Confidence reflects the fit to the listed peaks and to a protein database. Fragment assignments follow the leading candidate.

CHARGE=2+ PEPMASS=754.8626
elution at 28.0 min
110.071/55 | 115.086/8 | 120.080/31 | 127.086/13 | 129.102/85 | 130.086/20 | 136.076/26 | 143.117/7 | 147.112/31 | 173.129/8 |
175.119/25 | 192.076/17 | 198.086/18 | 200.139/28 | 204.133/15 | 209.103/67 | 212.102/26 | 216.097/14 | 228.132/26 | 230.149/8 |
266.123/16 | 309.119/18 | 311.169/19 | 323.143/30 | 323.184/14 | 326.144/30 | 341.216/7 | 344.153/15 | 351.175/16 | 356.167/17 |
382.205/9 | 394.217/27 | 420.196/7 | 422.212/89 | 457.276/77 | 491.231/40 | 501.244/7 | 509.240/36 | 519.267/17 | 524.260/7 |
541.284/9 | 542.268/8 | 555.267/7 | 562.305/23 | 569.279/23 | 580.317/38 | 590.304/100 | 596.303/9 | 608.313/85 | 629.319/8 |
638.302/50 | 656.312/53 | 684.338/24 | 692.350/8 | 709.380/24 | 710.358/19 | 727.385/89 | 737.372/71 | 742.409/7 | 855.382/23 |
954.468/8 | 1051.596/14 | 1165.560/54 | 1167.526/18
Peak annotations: y1 = 147.112; y5 = 596.303; y8 = 954.468; y10 = 1165.560; b2 = 216.097; b3 = 344.153; y1-H2O = 129.102; y1-NH3 = 130.086; y11-H2O 2+ = 638.302; b2-H2O = 198.086; b3-H2O = 326.144; Imm-F = 120.080
First choice: QSQPNVVC[Carbamidomethyl]TSNFK [0.90]
Molecular formula: C63H101N19O22S; Mass error: +1.1 ppm; Explained intensity: 20%; Bond coverage: 5 of 12; Source protein: Fumarylacetoacetase (PTTT1_LOCUS37164, A0A8J9SBI1); Position in protein: 316-328; Taxon: Phaeodactylum tricornutum; Order not fixed by the main ion series: Q1-S2, P4-N5, V6-C8, T9-F12

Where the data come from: Biological source: Phaeodactylum tricornutum. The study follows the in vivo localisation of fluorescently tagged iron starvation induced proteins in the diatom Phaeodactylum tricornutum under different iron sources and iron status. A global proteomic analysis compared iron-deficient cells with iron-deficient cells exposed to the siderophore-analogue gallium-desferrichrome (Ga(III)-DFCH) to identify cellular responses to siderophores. Conditions of this sample: material: cells. The digestion used trypsin. Instrument | Q Exactive Plus.